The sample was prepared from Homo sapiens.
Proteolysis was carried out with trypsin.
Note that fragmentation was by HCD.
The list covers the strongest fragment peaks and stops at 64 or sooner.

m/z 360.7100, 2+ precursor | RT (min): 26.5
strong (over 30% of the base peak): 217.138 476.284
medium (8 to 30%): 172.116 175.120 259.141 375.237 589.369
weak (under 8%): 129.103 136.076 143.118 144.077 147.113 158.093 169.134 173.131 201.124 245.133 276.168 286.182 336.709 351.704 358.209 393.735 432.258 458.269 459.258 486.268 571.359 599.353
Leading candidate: MITVTR (confidence 0.99)
Modified residues: none
Precursor mass error: +7.6 ppm
Intensity explained: 83%
Bonds covered: 5 of 5
Residues whose order the peaks leave open: none
Interpreted peaks: y1 = 175.12, y2 = 276.17, y3 = 375.24, y4 = 476.28, y5 = 589.37, b2 = 245.13, y1-NH3 = 158.09, y2-NH3 = 259.14, y3-NH3 = 358.21, y4-NH3 = 459.26, y5-H2O = 571.36, y5-H2O²⁺ = 286.18, a2 = 217.14, parent-H2O²⁺ = 351.70, internal TV-CO = 173.13, internal TV = 201.12